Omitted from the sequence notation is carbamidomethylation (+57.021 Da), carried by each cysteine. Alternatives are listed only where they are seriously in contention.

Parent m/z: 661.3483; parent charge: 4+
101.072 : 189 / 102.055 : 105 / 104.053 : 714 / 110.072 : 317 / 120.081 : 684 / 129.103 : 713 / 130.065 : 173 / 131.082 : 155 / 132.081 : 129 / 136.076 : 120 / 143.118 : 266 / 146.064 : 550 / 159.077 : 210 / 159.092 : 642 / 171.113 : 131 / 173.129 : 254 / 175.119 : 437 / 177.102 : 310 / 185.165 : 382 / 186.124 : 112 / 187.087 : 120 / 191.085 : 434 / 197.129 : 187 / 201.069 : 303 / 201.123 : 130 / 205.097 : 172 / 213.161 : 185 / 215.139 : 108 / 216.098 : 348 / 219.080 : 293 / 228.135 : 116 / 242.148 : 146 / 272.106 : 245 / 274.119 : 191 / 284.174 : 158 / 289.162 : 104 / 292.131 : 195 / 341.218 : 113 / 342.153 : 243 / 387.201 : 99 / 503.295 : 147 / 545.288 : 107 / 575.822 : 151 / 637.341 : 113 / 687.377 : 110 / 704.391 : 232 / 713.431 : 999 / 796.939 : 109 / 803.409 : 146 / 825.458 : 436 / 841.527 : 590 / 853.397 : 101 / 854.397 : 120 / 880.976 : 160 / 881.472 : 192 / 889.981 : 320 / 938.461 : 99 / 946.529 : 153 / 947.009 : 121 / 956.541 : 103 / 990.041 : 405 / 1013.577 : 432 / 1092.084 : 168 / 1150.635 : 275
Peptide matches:
1) MSAGLGFSLEGGKGSLHGDKPLTINR: confident, 99%
Modified residues: none | Theoretical neutral mass: 2641.3646 Da | Error: -0.2 ppm | Intensity explained: 70% | Taxon: Homo sapiens | Neutral mass: 2641.364 Da
Labelled peaks: 175.119 y1 +R; 289.162 y2 +N; 503.295 y4 +TI; 713.431 y6 +PL; 841.527 y7 +K; 1013.577 y9 +GD; 1150.635 y10 +H; 575.822 y10^2+; 704.391 y13^2+ +GSL; 825.458 y16^2+ +GGK; 889.981 y17^2+ +E; 946.529 y18^2+ +L; 990.041 y19^2+ +S; 1092.084 y21^2+ +GF; 219.080 b2 +MS; 880.976 y17-18^2+; 881.472 y17-17^2+; 201.069 b2-18; 272.106 b3-18; 191.085 a2; 131.082 internal SA-28; 143.118 internal GL-28; 159.077 internal SA; 171.113 internal GL; 173.129 internal SL-28; 177.102 internal GF-28; 186.124 internal GK; 197.129 internal LT-18; 201.123 internal SL; 205.097 internal GF; 215.139 internal LT; 216.098 internal SAG; 228.135 internal IN; 242.148 internal AGL; 274.119 internal GFS-18; 292.131 internal GFS; 102.055 imm. E; 104.053 imm. M; 110.072 imm. H; 120.081 imm. F

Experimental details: Species sampled: Homo sapiens. Recorded for this sample: material: peripheral blood mononuclear cells; treatment: untreated control; extract: cytoplasmic proteins; method: LC-MS/MS, Q Exactive. Proteolysis was carried out with trypsin. The method of fragmentation was HCD.